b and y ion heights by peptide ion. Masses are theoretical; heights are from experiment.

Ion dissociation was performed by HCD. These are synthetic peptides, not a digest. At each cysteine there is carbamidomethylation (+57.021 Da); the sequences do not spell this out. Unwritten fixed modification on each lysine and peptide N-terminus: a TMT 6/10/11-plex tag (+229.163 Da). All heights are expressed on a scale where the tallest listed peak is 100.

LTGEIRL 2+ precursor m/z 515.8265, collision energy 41
132.102 4 y1
288.203 61 y2
343.254 22 b1
401.287 40 y3
444.302 12 b2
450.279 8 b6 2+
501.323 24 b3
587.351 5 y5
630.366 100 b4
688.399 16 y6
743.450 12 b5

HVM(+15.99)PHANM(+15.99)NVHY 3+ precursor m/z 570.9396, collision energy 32
182.081 16 y1
233.652 11 b2 2+
307.170 26 b3 2+
319.140 79 y2
367.229 37 b1
418.208 11 y3
424.226 32 b5 2+
459.745 16 b6 2+
466.298 37 b2
516.766 26 b7 2+
549.743 16 y9 2+
590.284 26 b8 2+
613.333 58 b3
647.305 100 b9 2+
696.839 84 b10 2+
765.369 11 b11 2+
793.330 11 y6
864.367 21 y7

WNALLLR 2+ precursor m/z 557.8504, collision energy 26
175.119 100 y1
288.203 5 y2
401.287 3 y3
416.250 18 b1
514.371 5 y4
530.292 10 b2
585.408 9 y5
601.330 18 b3
699.451 25 y6
714.414 50 b4
827.498 83 b5
940.582 60 b6

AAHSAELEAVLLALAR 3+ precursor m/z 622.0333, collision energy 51
175.119 27 y1
246.156 6 y2
255.155 77 b3 2+
298.671 63 b4 2+
301.207 33 b1
334.190 24 b5 2+
359.240 5 y3
372.244 100 b2
398.711 40 b6 2+
430.277 12 y4
455.253 4 b7 2+
509.303 29 b3
519.775 3 b8 2+
543.361 12 y5
596.335 14 b4
656.445 11 y6
667.372 7 b5
755.514 6 y7
796.415 9 b6
826.551 7 y8
909.499 1 b7
955.594 4 y9
1068.678 1 y10

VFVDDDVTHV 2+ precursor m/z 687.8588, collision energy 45
255.145 83 y2
329.239 100 b1
356.193 10 y3
476.307 64 b2
575.375 20 b3
690.402 23 b4
805.429 21 b5
920.456 66 b6
1019.525 4 b7

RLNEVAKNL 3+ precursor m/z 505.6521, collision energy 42
132.102 6 y1
193.639 25 b1 2+
246.145 10 y2
250.181 5 b2 2+
307.203 29 b3 2+
371.724 100 b4 2+
386.271 25 b1
387.258 8 y5 2+
421.258 30 b5 2+
456.777 24 b6 2+
499.355 6 b2
603.403 44 y3
613.398 19 b3
635.406 10 b7 2+
674.440 73 y4
692.427 3 b8 2+
742.441 38 b4
773.508 19 y5
841.509 14 b5
902.551 5 y6
912.546 29 b6
1016.594 3 y7
1129.678 2 y8

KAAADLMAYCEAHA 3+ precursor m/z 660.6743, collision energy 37
227.114 51 y2
294.218 4 b1 2+
298.151 9 y3
329.736 5 b2 2+
365.255 8 b3 2+
400.773 4 b4 2+
427.194 2 y4
458.287 100 b5 2+
514.829 65 b6 2+
580.349 65 b7 2+
587.224 2 y5
587.428 4 b1
615.868 77 b8 2+
658.465 2 b2
697.399 13 b9 2+
729.502 2 b3
750.288 1 y6
777.415 3 b10 2+
800.539 2 b4
821.325 1 y7
841.936 3 b11 2+
915.566 9 b5
1028.651 5 b6
1159.691 4 b7
1230.728 5 b8
1393.791 1 b9

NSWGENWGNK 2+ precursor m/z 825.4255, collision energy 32
344.213 43 b1
376.276 100 y1
431.245 38 b2
490.319 16 y2
547.340 50 y3
617.324 18 b3
674.346 17 b4
733.419 52 y4
803.389 29 b5
847.462 30 y5
917.431 39 b6
976.505 8 y6
1033.526 39 y7
1103.511 12 b7
1160.532 11 b8
1219.606 18 y8
1306.638 20 y9

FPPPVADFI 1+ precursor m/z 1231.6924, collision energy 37
279.170 9 y2
377.239 100 b1
465.234 2 y4
474.291 33 b2
571.344 2 b3
661.356 17 y6
758.408 81 y7
855.461 21 y8